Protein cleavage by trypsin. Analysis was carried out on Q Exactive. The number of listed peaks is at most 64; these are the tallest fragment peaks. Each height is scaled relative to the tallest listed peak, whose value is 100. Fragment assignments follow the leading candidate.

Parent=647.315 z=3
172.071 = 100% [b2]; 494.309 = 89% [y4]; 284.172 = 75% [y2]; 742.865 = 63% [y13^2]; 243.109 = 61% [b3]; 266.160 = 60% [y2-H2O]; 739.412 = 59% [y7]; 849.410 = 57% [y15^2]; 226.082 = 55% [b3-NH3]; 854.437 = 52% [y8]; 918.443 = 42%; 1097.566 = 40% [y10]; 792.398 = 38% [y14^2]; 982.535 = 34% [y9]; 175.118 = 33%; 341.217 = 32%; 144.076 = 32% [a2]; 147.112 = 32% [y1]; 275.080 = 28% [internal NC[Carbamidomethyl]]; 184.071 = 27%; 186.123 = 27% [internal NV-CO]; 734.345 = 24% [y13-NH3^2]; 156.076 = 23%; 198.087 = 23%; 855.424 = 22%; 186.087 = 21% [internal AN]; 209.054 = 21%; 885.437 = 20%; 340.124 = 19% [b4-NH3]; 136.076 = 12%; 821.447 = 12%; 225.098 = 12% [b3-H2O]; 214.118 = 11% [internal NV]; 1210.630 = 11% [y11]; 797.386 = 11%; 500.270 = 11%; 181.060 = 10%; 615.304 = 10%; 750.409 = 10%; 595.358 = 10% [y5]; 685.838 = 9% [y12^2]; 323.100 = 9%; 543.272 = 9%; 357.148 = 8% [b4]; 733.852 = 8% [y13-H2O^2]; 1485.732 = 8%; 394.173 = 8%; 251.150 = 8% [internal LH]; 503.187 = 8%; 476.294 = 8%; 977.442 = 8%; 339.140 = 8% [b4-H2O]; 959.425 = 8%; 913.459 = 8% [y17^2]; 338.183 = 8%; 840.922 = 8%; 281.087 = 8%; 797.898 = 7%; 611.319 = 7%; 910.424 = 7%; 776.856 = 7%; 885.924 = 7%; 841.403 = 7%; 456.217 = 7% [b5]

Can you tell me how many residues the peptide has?
18 residues in total.

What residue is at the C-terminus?
The residue is lysine (K).

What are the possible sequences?
NGANVNC[Carbamidomethyl]LDKDGSTPLHK
Reliability: 0.99

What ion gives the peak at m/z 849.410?
You are looking at y15^2 at m/z 849.410, which corresponds to the last 15 residues (NVNCLDKDGSTPLHK), charge 2+.